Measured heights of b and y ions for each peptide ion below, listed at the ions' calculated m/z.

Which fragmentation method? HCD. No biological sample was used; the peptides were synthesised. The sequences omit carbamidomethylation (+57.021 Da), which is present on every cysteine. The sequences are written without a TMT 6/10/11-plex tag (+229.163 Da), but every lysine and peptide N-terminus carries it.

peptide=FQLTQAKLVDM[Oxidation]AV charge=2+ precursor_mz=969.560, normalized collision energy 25
377.239, 6 <b1>;
451.186, 4 <y4>;
505.297, 5 <b2>;
618.381, 7 <b3>;
638.395, 8 <b7²⁺>;
663.338, 2 <y6>;
694.937, 16 <b8²⁺>;
719.429, 5 <b4>;
744.471, 35 <b9²⁺>;
801.985, 100 <b10²⁺>;
847.488, 4 <b5>;
875.502, 18 <b11²⁺>;
911.021, 40 <b12²⁺>;
918.525, 4 <b6>;
1020.596, 3 <y7>;
1091.633, 4 <y8>;
1219.692, 2 <y9>;
1275.782, 2 <b7>;
1320.740, 3 <y10>;
1433.823, 2 <y11>

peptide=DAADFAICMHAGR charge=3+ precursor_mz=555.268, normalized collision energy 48
175.119, 10 <y1>;
220.622, 5 <y4²⁺>;
232.140, 6 <y2>;
303.178, 12 <y3>;
345.197, 13 <b1>;
366.157, 1 <y6²⁺>;
416.234, 15 <b2>;
440.236, 13 <y4>;
487.271, 14 <b3>;
571.277, 8 <y5>;
602.298, 100 <b4>;
731.308, 11 <y6>;
749.367, 19 <b5>;
820.404, 9 <b6>;
844.392, 3 <y7>

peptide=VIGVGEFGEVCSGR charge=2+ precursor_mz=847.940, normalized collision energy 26
175.119, 11 <y1>;
232.140, 4 <y2>;
319.172, 6 <y3>;
329.239, 100 <b1>;
442.323, 62 <b2>;
479.203, 8 <y4>;
499.344, 28 <b3>;
578.271, 30 <y5>;
598.413, 44 <b4>;
655.434, 9 <b5>;
683.825, 5 <y13²⁺>;
707.314, 2 <y6>;
764.336, 12 <y7>;
784.477, 30 <b6>;
911.404, 30 <y8>;
931.545, 11 <b7>;
988.567, 4 <b8>;
1040.447, 6 <y9>;
1097.468, 44 <y10>;
1117.609, 24 <b9>;
1196.536, 11 <y11>;
1216.677, 12 <b10>;
1253.558, 52 <y12>;
1366.642, 63 <y13>;
1376.708, 5 <b11>;
1463.740, 2 <b12>;
1520.762, 4 <b13>

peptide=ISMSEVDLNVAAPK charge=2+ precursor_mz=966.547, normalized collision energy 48
343.254, 77 <b1>;
376.276, 56 <y1>;
430.286, 78 <b2>;
473.328, 100 <y2>;
544.366, 12 <y3>;
561.327, 37 <b3>;
615.403, 4 <y4>;
648.359, 34 <b4>;
777.401, 52 <b5>;
876.470, 11 <b6>;
991.497, 58 <b7>;
1104.581, 5 <b8>;
1218.624, 6 <b9>

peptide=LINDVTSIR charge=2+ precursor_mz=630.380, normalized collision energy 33
175.119, 53 <y1>;
288.203, 5 <y2>;
343.254, 42 <b1>;
375.235, 5 <y3>;
456.338, 16 <b2>;
459.256, 5 <y8²⁺>;
476.283, 5 <y4>;
570.381, 6 <b3>;
575.351, 100 <y5>;
685.408, 96 <b4>;
690.378, 6 <y6>;
784.477, 17 <b5>;
804.421, 18 <y7>;
885.524, 13 <b6>;
917.505, 31 <y8>;
972.556, 16 <b7>;
1085.640, 8 <b8>

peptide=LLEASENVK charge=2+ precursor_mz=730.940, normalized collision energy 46
343.254, 100 <b1>;
376.276, 43 <y1>;
456.338, 42 <b2>;
475.344, 14 <y2>;
585.381, 56 <b3>;
589.387, 10 <y3>;
656.418, 24 <b4>;
718.430, 2 <y4>;
743.450, 15 <b5>;
805.462, 5 <y5>;
872.493, 10 <b6>;
876.499, 5 <y6>;
986.536, 9 <b7>;
1005.541, 2 <y7>

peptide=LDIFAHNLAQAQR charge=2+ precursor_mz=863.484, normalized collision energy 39
175.119, 25 <y1>;
343.254, 13 <b1>;
458.281, 100 <b2>;
463.768, 12 <b6²⁺>;
520.790, 33 <b7²⁺>;
571.365, 25 <b3>;
577.332, 20 <b8²⁺>;
612.851, 13 <b9²⁺>;
686.394, 11 <y6>;
718.434, 23 <b4>;
789.471, 31 <b5>;
937.496, 24 <y8>;
1008.533, 29 <y9>;
1155.602, 26 <y10>;
1268.686, 31 <y11>;
1383.713, 19 <y12>